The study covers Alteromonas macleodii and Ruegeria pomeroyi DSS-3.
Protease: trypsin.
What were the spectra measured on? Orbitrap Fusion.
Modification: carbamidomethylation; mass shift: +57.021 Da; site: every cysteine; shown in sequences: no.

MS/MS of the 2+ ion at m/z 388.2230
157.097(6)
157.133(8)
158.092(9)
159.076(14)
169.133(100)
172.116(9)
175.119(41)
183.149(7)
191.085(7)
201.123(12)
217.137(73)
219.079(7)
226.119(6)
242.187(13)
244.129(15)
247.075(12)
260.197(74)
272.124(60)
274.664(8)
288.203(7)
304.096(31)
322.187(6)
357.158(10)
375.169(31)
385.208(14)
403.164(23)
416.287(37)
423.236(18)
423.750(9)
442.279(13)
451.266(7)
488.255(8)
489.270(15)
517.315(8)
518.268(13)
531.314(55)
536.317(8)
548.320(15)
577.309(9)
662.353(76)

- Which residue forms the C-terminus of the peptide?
  Lysine, symbol K.

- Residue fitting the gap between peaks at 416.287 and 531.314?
  The step is 115.027; aspartate (D) has residue mass 115.027 and matches it.

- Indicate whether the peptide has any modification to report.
  Modifications to report: none.

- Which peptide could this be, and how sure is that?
    IMDGVLK: 0.98

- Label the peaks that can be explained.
  m/z 217.137: a2
m/z 242.187: y2-H2O
m/z 260.197: y2
m/z 272.124: internal DGV
m/z 304.096: internal MDG
m/z 385.208: internal DGVL
m/z 403.164: internal MDGV
m/z 416.287: y4
m/z 531.314: y5
m/z 662.353: y6